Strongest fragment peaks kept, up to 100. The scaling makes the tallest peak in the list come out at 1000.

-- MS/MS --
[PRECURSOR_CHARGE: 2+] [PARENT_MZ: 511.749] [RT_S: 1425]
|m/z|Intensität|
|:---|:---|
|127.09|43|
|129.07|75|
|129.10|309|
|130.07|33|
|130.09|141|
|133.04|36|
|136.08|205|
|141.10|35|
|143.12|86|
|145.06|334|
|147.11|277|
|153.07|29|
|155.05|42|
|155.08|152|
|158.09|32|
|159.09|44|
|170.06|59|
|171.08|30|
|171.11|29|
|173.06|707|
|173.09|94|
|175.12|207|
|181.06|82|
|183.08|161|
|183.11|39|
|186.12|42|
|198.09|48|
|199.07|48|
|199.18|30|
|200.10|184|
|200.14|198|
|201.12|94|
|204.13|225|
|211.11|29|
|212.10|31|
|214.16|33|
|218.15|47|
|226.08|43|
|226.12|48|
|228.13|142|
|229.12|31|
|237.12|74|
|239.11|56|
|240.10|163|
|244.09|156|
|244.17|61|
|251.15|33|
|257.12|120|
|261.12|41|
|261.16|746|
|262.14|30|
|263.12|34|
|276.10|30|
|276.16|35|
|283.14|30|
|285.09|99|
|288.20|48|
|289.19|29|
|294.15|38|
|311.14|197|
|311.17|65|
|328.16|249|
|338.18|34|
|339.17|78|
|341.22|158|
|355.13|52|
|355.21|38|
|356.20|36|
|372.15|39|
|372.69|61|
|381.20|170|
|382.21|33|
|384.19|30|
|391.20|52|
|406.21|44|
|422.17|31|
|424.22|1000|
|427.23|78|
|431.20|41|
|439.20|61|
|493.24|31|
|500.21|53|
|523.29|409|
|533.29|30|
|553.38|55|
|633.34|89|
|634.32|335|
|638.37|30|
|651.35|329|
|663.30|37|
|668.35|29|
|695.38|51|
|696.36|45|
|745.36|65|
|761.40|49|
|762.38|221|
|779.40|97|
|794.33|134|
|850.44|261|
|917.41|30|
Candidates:
- (+43.01)-EAQQVYGGK (confidence 99%)
Mods: carbamylation on the N-terminus
Monoisotopic mass: 1021.4829 Da
Explained intensity: 63%
Cleavages seen: 8 of 8
Species: Homo sapiens
Order not fixed by the main ion series: none
Peak annotations:
- y1-H2O, 129.10
- y1-NH3, 130.09
- imm(Y), 136.08
- a1, 145.06
- y1, 147.11
- b1, 173.06
- y2-H2O, 186.12
- int AQ, 200.10
- int QV-CO, 200.14
- y2, 204.13
- b2-H2O, 226.08
- int QV, 228.13
- b2, 244.09
- int QQ, 257.12
- y3, 261.16
- int AQQ, 328.16
- b3-NH3, 355.13
- int QQV, 356.20
- b3, 372.15
- int QVY, 391.20
- y4-H2O, 406.21
- y4, 424.22
- int AQQV, 427.23
- b4, 500.21
- y5, 523.29
- y6-NH3, 634.32
- y6, 651.35
- y7-NH3, 762.38
- y7, 779.40
- y8, 850.44

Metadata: Organism: Homo sapiens. Sample conditions: clinical group: histologically normal; time: adult; material: CD4+ T cells; extract: basic reversed-phase peptide fractionation; method: basic reversed-phase fractionation, LTQ Orbitrap Elite; fraction: 05. The protein sample was treated with trypsin for digestion. The fragmentation method was HCD.